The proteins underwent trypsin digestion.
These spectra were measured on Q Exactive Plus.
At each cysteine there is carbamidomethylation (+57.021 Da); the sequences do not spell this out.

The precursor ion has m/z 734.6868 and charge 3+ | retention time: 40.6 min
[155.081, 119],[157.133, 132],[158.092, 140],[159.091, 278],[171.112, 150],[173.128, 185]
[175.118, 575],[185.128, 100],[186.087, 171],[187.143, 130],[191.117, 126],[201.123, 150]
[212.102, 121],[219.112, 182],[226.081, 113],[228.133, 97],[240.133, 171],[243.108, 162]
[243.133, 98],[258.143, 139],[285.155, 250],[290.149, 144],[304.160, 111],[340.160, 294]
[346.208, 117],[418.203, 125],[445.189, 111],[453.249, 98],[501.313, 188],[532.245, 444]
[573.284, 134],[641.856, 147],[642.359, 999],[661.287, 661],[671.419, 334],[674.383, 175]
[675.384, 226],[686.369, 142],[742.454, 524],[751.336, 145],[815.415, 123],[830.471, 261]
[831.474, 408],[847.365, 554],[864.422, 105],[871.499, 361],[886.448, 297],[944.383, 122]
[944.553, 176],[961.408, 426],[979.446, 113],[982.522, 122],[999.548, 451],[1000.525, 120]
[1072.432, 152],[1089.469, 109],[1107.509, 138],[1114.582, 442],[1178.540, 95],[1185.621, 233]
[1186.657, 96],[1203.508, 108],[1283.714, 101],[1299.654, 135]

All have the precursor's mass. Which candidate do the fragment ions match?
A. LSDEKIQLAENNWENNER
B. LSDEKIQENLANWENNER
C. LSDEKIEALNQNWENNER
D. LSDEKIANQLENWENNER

C.

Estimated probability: 99%
Peak assignments:
y1: 175.118
y2: 304.160
y3: 418.203
y4: 532.245
y5: 661.287
y6: 847.365
y7: 961.408
y8: 1089.469
y9: 1203.508
b2: 201.123
b4: 445.189
b5: 573.284
b6: 686.369
b7: 815.415
b8: 886.448
y1-NH3: 158.092
y7-NH3: 944.383
y8-NH3: 1072.432
a2: 173.128
imm. W: 159.091